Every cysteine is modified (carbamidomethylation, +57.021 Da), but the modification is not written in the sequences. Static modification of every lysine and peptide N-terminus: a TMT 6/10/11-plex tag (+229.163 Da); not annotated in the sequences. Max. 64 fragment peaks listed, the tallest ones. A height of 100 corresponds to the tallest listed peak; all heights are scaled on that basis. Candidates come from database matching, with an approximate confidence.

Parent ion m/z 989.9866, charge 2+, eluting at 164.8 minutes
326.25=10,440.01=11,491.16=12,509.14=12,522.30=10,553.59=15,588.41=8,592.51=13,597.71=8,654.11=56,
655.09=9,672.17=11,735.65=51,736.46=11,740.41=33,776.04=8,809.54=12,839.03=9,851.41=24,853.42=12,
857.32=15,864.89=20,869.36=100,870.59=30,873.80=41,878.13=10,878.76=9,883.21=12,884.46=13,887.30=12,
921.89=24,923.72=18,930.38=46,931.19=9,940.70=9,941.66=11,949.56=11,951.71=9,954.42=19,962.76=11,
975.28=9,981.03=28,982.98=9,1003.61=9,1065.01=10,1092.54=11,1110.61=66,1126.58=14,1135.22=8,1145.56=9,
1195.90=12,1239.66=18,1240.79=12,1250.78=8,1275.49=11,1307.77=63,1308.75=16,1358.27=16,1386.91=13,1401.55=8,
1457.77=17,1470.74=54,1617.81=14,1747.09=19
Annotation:
- b5, 869.36
- y9, 1110.61
- b9, 1307.77
- b10, 1470.74
- b4, 740.41
- p-H2O^2+, 981.03
- b5-H2O, 851.41
- y10, 1239.66
- y12, 1457.77
- b9 isotope, 1308.75
- b11, 1617.81
- y10 isotope, 1240.79
- b2, 522.30
Proposed sequence: EYAFEPNNLYFELT
Probability correct: 0.99
Elemental formula: C91[13C]4H132N17[15N]O28; Calculated monoisotopic mass: 1977.9563 Da; Backbone bonds with an ion: 6 of 13; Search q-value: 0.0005; Protein's organism: Paratrimastix pyriformis; Precursor neutral mass: 1977.959 Da; Cleavage: one end was not made by the enzyme; Residues the ladder does not order: E1-Y2, A3-F4, P6-L9, E12-T14

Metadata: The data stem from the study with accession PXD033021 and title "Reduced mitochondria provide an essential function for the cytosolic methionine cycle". Sample organism: Paratrimastix pyriformis. Experimental condition: material: cells; tmt channels: differential centrifugation subcellular fractions (LOPIT). Proteolysis was carried out with trypsin. Instrument and fragmentation method: Orbitrap Fusion, CID. MS2 resolution: low (0.5 m/z tolerance).